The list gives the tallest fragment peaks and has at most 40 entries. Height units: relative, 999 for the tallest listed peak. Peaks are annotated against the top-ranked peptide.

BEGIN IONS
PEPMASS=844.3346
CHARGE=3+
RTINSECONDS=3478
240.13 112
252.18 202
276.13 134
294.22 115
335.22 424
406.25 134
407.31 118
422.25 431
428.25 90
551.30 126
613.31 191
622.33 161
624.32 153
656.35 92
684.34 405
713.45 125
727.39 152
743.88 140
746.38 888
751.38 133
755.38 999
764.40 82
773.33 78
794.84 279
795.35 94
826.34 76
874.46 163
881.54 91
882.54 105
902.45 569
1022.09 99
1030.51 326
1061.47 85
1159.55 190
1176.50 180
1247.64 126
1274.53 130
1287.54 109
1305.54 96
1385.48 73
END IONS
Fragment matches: 335.22: y3, 422.25: y4, 551.30: y5, 751.38: y7, 613.31: b5, 684.34: b6, 755.38: b7, 902.45: b8, 1030.51: b9, 1159.55: b10, 656.35: a6, 727.39: a7, 874.46: a8, 276.13: internal-FQ
Peptide call: R[Label:13C(6)]TEGYAAFQEDS[Phospho]S[Phospho]GDEAESPSK[Label:2H(4)]
Reliability: 0.99
PTMs: a heavy SILAC label on R1, phosphorylation on S12, phosphorylation on S13 and a SILAC label on K22
Formula: C91[13C]6H143[2H]4N27O48P2
Cleavages seen: 10 of 21
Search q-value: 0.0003
From protein: RalA-binding protein 1 (RALBP1, Q15311)
Position in protein: 81-102
Precursor neutral mass: 2529.982 Da
Order taken from the database: R1-Y5, D11-D15, E16-A17, P20-K22

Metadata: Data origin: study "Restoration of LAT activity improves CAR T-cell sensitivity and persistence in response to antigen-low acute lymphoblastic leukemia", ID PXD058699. Species sampled: Homo sapiens. Recorded for this sample: strain: Jurkat (CD22BBz CAR clone) co-incubated with NALM6; material: cells; time: 15 min co-incubation; extract: phosphopeptides (TiO2 and Fe-NTA enrichment); fraction: high pH fraction 5. The protein sample was treated with trypsin for digestion. The peptide ions were fragmented by HCD; the mass spectrometer was Q Exactive HF-X.